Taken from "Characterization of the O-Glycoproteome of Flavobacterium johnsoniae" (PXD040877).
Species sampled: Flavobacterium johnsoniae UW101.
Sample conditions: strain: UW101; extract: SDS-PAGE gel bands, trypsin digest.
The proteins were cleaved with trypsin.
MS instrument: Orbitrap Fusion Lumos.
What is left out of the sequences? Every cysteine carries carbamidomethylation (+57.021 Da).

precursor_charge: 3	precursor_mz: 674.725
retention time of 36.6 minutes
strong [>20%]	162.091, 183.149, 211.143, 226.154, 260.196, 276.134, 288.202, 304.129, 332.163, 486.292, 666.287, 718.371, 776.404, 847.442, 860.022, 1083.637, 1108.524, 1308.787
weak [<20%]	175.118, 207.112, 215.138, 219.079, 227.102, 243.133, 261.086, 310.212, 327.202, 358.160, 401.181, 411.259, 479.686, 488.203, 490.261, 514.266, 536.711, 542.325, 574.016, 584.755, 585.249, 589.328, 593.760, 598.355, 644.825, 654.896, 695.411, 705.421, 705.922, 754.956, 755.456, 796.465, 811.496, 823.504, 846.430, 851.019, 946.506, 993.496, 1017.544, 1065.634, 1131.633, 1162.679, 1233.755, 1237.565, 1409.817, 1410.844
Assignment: [+26.0157]-YNPLVTPKPGTTLKPELK - speculative
Measured neutral mass: 2021.153 Da
Labelled peaks: y2 = 260.196, y4 = 486.292, y10 = 1083.637, y10++ = 542.325, y12 = 1308.787, y12++ = 654.896, y13++ = 705.421, y14++ = 754.956, y15++ = 811.496, y16++ = 860.022, b2 = 304.129, b3 = 401.181, b4 = 514.266, y10-H2O = 1065.634, y16-H2O++ = 851.019, a1 = 162.091, a2 = 276.134, int. PL-CO = 183.149, int. PL = 211.143, int. TL = 215.138, int. PK = 226.154, int. PE = 227.102, int. EL = 243.133, int. PLV = 310.212, int. TPK = 327.202, int. PLVT = 411.259, int. PGTTLK = 598.355, y13++ isotope = 705.922, y14++ isotope = 755.456